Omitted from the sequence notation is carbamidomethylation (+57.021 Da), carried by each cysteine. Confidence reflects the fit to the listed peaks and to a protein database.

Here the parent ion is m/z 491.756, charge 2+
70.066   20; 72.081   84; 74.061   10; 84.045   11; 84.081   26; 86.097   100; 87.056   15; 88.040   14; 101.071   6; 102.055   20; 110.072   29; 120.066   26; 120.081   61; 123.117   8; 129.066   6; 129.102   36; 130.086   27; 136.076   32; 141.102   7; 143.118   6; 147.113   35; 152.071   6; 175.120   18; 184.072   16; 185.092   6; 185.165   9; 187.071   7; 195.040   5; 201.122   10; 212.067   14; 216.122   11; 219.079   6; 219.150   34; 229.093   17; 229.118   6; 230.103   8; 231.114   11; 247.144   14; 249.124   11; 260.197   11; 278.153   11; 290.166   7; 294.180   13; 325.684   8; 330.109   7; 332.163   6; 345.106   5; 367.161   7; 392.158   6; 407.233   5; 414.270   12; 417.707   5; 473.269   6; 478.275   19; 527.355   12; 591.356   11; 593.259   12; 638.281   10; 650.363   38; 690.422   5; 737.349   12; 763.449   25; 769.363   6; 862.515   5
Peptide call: NNYLAM[Oxidation]LK
Conf.: confident
Modified residues: oxidation on M6
Calculated monoisotopic mass: 981.4954 Da
Intensity explained: 37%
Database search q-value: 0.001
Taxon: Caenorhabditis elegans
Stretches of unproven order: none
Marked peaks:
70.066   20 none; 72.081   84 none; 74.061   10 none; 84.045   11 none; 84.081   26 imm. K-NH3; 86.097   100 imm. L/I; 87.056   15 a1; 88.040   14 none; 101.071   6 none; 102.055   20 none; 110.072   29 none; 120.066   26 none; 120.081   61 none; 123.117   8 none; 129.066   6 none; 129.102   36 y1-H2O; 130.086   27 y1-NH3; 136.076   32 imm. Y; 141.102   7 none; 143.118   6 none; 147.113   35 y1; 152.071   6 none; 175.120   18 none; 184.072   16 none; 185.092   6 none; 185.165   9 none; 187.071   7 none; 195.040   5 none; 201.122   10 none; 212.067   14 b2-NH3; 216.122   11 none; 219.079   6 none; 219.150   34 none; 229.093   17 b2; 229.118   6 none; 230.103   8 none; 231.114   11 none; 247.144   14 none; 249.124   11 none; 260.197   11 y2; 278.153   11 none; 290.166   7 none; 294.180   13 none; 325.684   8 none; 330.109   7 none; 332.163   6 int LAM[Oxidation]; 345.106   5 none; 367.161   7 none; 392.158   6 b3; 407.233   5 y3; 414.270   12 y4-CH4SO; 417.707   5 none; 473.269   6 none; 478.275   19 y4; 527.355   12 y5-CH4SO; 591.356   11 y5; 593.259   12 none; 638.281   10 none; 650.363   38 none; 690.422   5 y6-CH4SO; 737.349   12 none; 763.449   25 none; 769.363   6 none; 862.515   5 none

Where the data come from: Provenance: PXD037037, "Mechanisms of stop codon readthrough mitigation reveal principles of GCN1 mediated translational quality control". The study covers Caenorhabditis elegans and Homo sapiens. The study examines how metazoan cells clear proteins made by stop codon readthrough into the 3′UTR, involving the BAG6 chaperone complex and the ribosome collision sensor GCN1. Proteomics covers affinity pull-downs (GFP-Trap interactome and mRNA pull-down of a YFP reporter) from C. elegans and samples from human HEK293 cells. Digestion was done with trypsin. The fragmentation method was HCD, and the measurements were made on Q Exactive HF.